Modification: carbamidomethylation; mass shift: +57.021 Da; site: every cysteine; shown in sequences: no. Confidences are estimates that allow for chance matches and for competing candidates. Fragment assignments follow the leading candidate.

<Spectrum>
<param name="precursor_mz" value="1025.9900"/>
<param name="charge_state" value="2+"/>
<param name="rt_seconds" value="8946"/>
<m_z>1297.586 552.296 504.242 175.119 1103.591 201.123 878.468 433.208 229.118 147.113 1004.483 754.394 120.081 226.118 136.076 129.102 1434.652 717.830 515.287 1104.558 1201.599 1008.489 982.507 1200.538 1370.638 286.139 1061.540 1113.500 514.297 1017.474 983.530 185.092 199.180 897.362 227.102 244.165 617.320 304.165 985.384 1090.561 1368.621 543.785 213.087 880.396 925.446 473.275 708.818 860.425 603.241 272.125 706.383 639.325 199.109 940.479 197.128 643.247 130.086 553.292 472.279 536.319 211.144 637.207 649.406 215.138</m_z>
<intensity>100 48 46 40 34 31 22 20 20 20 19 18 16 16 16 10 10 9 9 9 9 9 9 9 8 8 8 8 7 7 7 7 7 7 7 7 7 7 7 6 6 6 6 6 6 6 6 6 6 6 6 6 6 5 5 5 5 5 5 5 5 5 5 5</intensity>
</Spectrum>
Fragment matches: y1 (175.119), y2 (304.165), y4 (514.297), y9 (1113.500), y10 (1200.538), y11 (1297.586), y12 (1434.652), y12++ (717.830), b2 (286.139), b3 (433.208), b4 (504.242), b5 (617.320), b6 (754.394), y12-H2O++ (708.818), p-NH3++ (1017.474), imm. F (120.081)
Matches: {"[+43.0058]-ELFALHPSPDEEEPIER": "high, 99%"}
Modifications: carbamylation on the N-terminus
Chemical formula: C90H135N23O32
Calculated mass: 2049.9643 Da
Bond coverage: 10 of 16
Protein match: Dedicator of cytokinesis protein 7 (DOCK7, Q96N67)
Taxon: Homo sapiens
Measured neutral mass: 2049.965 Da
Stretches of unproven order: E1-L2, P9-E13, P14-I15

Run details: Biological source: Homo sapiens. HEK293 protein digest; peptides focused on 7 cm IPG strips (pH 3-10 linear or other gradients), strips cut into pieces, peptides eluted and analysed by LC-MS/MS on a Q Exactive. Protein digestion was performed with trypsin. Ions fragmented via HCD.